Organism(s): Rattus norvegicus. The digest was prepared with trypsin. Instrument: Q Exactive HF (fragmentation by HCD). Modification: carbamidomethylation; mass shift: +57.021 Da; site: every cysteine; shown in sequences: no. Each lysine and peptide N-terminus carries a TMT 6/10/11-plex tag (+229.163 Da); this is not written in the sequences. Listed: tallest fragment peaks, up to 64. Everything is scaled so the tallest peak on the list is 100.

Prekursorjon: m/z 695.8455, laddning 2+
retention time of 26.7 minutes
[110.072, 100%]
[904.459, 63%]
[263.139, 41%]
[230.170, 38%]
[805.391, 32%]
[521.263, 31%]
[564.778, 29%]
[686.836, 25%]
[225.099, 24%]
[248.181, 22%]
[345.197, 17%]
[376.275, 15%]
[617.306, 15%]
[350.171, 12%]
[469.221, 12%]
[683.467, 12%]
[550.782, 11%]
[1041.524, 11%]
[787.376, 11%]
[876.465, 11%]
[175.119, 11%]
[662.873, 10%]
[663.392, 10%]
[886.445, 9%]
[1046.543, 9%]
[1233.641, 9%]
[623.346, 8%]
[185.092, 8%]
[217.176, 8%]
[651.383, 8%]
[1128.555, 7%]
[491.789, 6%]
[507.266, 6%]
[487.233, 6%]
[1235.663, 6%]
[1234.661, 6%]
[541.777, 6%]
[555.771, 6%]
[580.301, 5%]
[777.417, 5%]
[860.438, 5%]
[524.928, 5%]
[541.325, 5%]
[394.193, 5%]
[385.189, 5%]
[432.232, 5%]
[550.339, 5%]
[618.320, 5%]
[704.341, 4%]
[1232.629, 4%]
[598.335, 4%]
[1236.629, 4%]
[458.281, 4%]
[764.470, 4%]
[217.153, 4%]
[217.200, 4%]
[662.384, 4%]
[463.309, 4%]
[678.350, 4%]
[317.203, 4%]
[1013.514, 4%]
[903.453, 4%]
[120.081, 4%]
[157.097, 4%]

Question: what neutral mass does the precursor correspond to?
1389.676 Da, which is the difference m/z − 1.00728 multiplied by 2.

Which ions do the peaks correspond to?
263.14 y2 +PF; 350.17 y3 +S; 487.23 y4 +H; 317.20 b1 +S; 617.31 b4 +AND; 704.34 b5 +S; 805.39 b6 +T; 904.46 b7 +V; 1041.52 b8 +H; 521.26 b8 2+; 1128.56 b9 +S; 564.78 b9 2+; 469.22 y4-H2O; 787.38 b6-H2O; 886.45 b7-H2O; 555.77 b9-H2O 2+; 876.47 a7; 686.84 precursor-H2O 2+; 157.10 int SP-CO; 185.09 int SP; 225.10 int HS; 110.07 immonium H; 120.08 immonium F; 230.17 cleaved tag

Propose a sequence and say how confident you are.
{"SANDSTVHSPF": "99%"}

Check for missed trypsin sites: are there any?
Count: 0.

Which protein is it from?
Ubiquitin associated protein 2-like (Ubap2l, A0A8I5ZUK2), residues 444 to 454; it is shared, with other genes numbering 1.

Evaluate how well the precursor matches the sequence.
m/z calculated: 695.8437. Resulting error: +2.7 ppm.

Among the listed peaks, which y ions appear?
y2, y3 and y4.